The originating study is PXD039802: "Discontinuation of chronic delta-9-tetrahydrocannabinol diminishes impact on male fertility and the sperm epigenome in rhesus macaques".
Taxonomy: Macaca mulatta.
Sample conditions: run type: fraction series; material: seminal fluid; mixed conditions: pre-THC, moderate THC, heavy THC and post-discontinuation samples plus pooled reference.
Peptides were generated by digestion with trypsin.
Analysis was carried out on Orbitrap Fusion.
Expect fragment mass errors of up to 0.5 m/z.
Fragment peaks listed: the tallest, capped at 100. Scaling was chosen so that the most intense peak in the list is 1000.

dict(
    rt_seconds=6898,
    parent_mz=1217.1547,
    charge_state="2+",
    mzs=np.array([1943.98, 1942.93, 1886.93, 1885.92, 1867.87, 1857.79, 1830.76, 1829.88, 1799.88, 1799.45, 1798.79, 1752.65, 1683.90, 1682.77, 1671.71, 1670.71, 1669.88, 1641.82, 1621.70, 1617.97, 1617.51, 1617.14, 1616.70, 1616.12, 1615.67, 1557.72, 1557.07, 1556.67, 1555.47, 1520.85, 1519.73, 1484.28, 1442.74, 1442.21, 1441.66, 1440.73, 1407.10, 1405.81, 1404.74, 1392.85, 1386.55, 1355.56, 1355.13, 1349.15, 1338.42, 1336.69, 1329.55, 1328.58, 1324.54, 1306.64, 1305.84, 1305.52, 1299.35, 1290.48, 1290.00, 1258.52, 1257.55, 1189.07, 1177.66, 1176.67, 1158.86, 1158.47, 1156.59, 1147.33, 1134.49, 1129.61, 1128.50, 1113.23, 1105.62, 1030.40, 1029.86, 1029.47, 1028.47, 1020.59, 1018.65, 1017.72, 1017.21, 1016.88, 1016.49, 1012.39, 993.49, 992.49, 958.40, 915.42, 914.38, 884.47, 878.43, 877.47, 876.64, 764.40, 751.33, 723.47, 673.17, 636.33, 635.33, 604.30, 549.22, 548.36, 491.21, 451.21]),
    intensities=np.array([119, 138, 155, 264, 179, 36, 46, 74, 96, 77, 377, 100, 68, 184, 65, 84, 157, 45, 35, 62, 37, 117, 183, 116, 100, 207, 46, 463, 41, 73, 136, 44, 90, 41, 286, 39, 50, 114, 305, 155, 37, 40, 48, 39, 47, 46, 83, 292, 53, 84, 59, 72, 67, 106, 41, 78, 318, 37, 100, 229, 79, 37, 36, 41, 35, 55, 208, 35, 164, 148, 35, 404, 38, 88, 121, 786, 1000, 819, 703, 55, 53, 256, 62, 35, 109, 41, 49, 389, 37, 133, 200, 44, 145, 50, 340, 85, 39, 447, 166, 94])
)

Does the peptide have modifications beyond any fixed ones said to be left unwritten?
Yes, namely a TMTpro tag on the N-terminus and a TMTpro tag on K16.

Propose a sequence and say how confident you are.
[TMTpro]-ADLFYDVEALDLESPK[TMTpro] (confidence 99%)

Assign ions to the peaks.
y1: 451.21
b2: 491.21
y2: 548.36
y2 iso1: 549.22
b3: 604.30
y3: 635.33
y3 iso1: 636.33
a4: 723.47
b4: 751.33
y4: 764.40
y5: 877.47
y5 iso1: 878.43
b5: 914.38
y6: 992.49
y6 iso1: 993.49
b6-NH3: 1012.39
y15-H2O++: 1020.59
b6: 1029.47
y7: 1105.62
b7: 1128.50
b7 iso1: 1129.61
y8: 1176.67
y8 iso1: 1177.66
b8: 1257.55
b8 iso1: 1258.52
y9: 1305.52
b9: 1328.58
b9 iso1: 1329.55
y10: 1404.74
y10 iso1: 1405.81
b10: 1441.66
y11: 1519.73
y11 iso1: 1520.85
b11: 1556.67
a12: 1641.82
b12: 1669.88
b12 iso1: 1670.71
y12: 1682.77
y12 iso1: 1683.90
b13: 1798.79
y13: 1829.88
y13 iso1: 1830.76
b14-H2O: 1867.87
b14: 1885.92
b14 iso1: 1886.93
y14: 1942.93
y14 iso1: 1943.98

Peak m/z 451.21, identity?
The ion at m/z 451.21 is y1, corresponding to the last residue (K), charge 1+.